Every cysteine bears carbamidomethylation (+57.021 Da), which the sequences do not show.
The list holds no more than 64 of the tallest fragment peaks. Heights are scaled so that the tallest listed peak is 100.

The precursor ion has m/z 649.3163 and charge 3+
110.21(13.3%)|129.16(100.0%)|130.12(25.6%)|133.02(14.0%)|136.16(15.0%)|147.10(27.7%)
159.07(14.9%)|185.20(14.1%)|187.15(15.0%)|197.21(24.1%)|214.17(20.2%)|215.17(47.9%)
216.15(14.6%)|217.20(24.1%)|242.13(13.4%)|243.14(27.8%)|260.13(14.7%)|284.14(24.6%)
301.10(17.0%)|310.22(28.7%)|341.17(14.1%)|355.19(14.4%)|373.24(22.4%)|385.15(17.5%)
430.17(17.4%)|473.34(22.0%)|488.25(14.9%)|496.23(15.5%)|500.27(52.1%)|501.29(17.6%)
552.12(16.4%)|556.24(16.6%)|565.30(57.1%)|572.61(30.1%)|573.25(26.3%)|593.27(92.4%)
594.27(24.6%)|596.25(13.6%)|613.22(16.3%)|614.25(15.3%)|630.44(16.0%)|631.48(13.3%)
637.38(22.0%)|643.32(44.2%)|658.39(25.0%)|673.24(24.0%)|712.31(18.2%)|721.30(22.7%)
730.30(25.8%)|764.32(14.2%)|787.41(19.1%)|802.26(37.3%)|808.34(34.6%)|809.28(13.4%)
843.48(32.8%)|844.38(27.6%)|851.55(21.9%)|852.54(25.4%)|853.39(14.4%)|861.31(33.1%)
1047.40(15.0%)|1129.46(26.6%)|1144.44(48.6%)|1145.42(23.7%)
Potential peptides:
1) KMIN(+0.98)GQEPSVMHPWYK (probable, 95%)
PTMs: deamidation on N4
Monoisotopic mass: 1944.9226 Da
Error: +2.3 ppm
Share of listed intensity explained: 41%
Bond coverage: 12 of 15
From protein: DNA topoisomerase 2 (Top2, P15348)
Location: 858-873
Organism: Drosophila melanogaster
Observed mass: 1944.927 Da
What each peak is:
| m/z | ion |
|---|---|
| 147.10 | y1 |
| 310.22 | y2 |
| 496.23 | y3 |
| 593.27 | y4 |
| 730.30 | y5 |
| 861.31 | y6 |
| 1047.40 | y8 |
| 1144.44 | y9 |
| 572.61 | y9++ |
| 637.38 | y10++ |
| 787.41 | y13++ |
| 260.13 | b2 |
| 373.24 | b3 |
| 187.15 | b3++ |
| 488.25 | b4 |
| 673.24 | b6 |
| 802.26 | b7 |
| 712.31 | y5-H2O |
| 242.13 | b2-H2O |
| 355.19 | b3-H2O |
| 643.32 | precursor-H2O+++ |
| 136.16 | immonium Y |
| 159.07 | immonium W |
| 594.27 | y4 isotope |
| 1145.42 | y9 isotope |

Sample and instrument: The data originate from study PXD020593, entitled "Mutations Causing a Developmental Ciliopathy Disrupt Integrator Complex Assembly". Species listed for the study: Drosophila melanogaster and Homo sapiens. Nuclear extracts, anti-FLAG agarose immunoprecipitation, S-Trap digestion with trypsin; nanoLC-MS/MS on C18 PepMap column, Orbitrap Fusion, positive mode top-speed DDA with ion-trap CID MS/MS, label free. Digestion was done with trypsin. Instrument used: Orbitrap Fusion. Low-resolution MS/MS; allow 0.5 m/z on fragment masses.